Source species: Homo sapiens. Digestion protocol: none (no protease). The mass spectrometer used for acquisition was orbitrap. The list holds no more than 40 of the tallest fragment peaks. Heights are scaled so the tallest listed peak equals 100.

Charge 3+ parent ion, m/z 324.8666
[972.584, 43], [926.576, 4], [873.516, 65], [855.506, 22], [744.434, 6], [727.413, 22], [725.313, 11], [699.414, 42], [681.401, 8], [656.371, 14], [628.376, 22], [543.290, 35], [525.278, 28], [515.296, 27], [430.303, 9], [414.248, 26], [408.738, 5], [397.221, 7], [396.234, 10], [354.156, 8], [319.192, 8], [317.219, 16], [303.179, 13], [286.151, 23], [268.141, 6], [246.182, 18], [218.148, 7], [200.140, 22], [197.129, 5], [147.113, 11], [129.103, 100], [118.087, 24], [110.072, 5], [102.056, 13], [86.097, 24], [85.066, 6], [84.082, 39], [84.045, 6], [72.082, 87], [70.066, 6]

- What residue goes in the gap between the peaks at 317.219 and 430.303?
  The match is leucine or isoleucine (L/I): gap 113.084, residue mass 113.084.

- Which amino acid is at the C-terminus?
  That is valine (V).

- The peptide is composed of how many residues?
  8 residues long.

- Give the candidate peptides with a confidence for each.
  1. REKELAKV: 99%

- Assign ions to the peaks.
  imm. V (72.082), p (972.584), a6 (699.414), imm. K-NH3 (84.082), b4 (543.290), b4-H2O (525.278), a4 (515.296), b3 (414.248), y1 (118.087), imm. L/I (86.097), b2 (286.151), int(AK) (200.140), b7 (855.506), b6 (727.413), a5 (628.376), y2 (246.182), y3 (317.219), b5 (656.371), imm. E (102.056), b3-H2O (396.234), y4 (430.303), p-NH3+++ (319.192), b3-NH3 (397.221), imm. E-H2O (84.045), b2-H2O (268.141)

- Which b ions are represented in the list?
  b2, b3, b4, b5, b6 and b7.

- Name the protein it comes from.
  Huntingtin-interacting protein K (HYPK, Q9NX55), residues 73 to 80.

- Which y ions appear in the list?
  y1, y2, y3 and y4.

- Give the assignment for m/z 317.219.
  The ion y3 accounts for m/z 317.219: the last 3 residues (AKV), charge 1+.